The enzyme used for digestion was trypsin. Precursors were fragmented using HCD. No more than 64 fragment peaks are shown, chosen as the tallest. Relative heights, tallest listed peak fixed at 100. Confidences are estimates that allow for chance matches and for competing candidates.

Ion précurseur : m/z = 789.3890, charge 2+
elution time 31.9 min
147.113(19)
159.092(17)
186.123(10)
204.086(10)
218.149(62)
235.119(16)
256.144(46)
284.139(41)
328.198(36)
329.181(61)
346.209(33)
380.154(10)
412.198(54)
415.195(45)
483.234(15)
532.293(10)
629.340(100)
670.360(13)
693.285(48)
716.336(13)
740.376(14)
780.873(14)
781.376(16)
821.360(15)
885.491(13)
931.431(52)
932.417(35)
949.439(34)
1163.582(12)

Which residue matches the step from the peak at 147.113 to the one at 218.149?
The spacing comes out at 71.036. That corresponds to alanine (A), residue mass 71.037.

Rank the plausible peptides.
1. KGNDYDKQPWQAK, probability 0.99

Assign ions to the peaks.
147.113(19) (y1)
159.092(17) (W immonium)
186.123(10) (b2)
204.086(10) (n/a)
218.149(62) (y2)
235.119(16) (n/a)
256.144(46) (internal PW-28)
284.139(41) (internal PW)
328.198(36) (y3-18)
329.181(61) (y3-17)
346.209(33) (y3)
380.154(10) (n/a)
412.198(54) (internal QPW)
415.195(45) (b4)
483.234(15) (internal PWQA)
532.293(10) (y4)
629.340(100) (y5)
670.360(13) (n/a)
693.285(48) (b6)
716.336(13) (b12(2+))
740.376(14) (y6-17)
780.873(14) (precursor-17(2+))
781.376(16) (precursor-17(2+) isotope)
821.360(15) (n/a)
885.491(13) (y7)
931.431(52) (b8-18)
932.417(35) (b8-17)
949.439(34) (b8)
1163.582(12) (y9)